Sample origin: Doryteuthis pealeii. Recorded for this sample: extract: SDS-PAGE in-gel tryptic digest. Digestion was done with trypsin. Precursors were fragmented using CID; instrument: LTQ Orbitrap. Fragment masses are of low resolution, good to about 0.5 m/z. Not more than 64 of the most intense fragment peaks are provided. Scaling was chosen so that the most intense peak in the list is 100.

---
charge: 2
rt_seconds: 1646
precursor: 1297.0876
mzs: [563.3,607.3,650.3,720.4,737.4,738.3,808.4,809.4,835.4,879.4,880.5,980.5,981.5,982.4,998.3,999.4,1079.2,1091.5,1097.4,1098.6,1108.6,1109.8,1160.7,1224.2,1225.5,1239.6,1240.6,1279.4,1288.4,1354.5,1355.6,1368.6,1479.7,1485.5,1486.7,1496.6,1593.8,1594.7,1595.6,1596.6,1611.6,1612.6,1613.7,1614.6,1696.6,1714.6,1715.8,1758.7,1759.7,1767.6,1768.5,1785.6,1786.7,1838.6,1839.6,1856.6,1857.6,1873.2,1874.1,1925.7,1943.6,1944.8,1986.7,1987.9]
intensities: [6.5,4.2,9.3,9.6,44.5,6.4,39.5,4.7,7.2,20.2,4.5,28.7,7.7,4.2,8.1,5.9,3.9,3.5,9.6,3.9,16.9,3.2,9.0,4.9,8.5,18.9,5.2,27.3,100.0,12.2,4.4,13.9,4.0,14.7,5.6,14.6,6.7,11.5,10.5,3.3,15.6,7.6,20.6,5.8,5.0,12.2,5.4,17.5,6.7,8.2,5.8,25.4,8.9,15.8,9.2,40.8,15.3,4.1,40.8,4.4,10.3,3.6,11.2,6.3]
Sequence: LC[Carbamidomethyl]YVALDFDQEMQTAASSSSLEK (confidence 0.99)
Molecular formula: C110H173N27O41S2
Theoretical neutral mass: 2592.1724 Da
Error: -4.5 ppm
Matched intensity: 89%
Bond coverage: 15 of 22
Observed mass: 2592.161 Da
Order not shown by the fragments: L1-C2, Y3-A5, S19-K23
Explained peaks: y5 563.3, y6 +S 650.3, y7 +S 737.4, y8 +A 808.4, y9 +A 879.4, y10 +T 980.5, y11 +Q 1108.6, y12 +M 1239.6, y13 +E 1368.6, y14 +Q 1496.6, y15 +D 1611.6, y16 +F 1758.7, y17 +D 1874.1, y18 +L 1986.7, y21++ +YVA 1160.7, b5 607.3, b6 +L 720.4, b7 +D 835.4, b9 +FD 1097.4, b10 +Q 1225.5, b11 +E 1354.5, b12 +M 1485.5, b13 +Q 1613.7, b14 +T 1714.6, b15 +A 1785.6, b16 +A 1856.6, b17 +S 1943.6, y11-NH3 1091.5, y14-NH3 1479.7, y15-H2O 1593.8, y15-NH3 1594.7, b14-H2O 1696.6, b15-H2O 1767.6, b16-H2O 1838.6, b17-H2O 1925.7, p-H2O++ 1288.4, y7 iso1 738.3, y8 iso1 809.4, y9 iso1 880.5, y10 iso1 981.5, y11 iso1 1109.8, b11 iso1 1355.6, y15 iso1 1612.6, b13 iso1 1614.6, y16 iso1 1759.7, b15-H2O iso1 1768.5, b15 iso1 1786.7, b16-H2O iso1 1839.6, b16 iso1 1857.6, b17 iso1 1944.8, y18 iso1 1987.9